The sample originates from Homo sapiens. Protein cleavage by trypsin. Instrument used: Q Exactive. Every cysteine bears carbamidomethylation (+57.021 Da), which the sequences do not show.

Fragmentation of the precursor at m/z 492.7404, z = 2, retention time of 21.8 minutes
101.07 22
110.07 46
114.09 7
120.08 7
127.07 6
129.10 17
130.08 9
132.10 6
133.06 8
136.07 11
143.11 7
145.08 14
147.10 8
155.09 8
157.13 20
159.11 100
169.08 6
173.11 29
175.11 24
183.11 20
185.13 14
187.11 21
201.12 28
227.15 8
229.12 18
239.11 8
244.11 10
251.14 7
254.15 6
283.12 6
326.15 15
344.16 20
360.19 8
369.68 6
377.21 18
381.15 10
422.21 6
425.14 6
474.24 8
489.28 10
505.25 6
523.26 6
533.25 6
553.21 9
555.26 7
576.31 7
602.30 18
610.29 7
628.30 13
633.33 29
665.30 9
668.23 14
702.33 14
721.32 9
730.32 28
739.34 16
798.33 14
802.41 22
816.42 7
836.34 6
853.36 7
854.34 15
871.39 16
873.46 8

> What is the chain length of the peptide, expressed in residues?
Peptide length = 9 residues.

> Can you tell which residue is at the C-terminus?
Serine (S)

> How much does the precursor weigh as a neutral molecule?
983.466 Da, calculated as (m/z − 1.00728) × 2.

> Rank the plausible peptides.
LDQGNLHTS
Assignment confidence: secure

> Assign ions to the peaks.
m/z 110.07: H immonium
m/z 201.12: a2
m/z 101.07: Q immonium
m/z 344.16: y3
m/z 229.12: b2
m/z 871.39: y8
m/z 739.34: y7-NH3
m/z 326.15: y3-H2O
m/z 628.30: y6
m/z 610.29: y6-H2O
m/z 369.68: y7-H2O++
m/z 422.21: int(GNLH)

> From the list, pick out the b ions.
b2.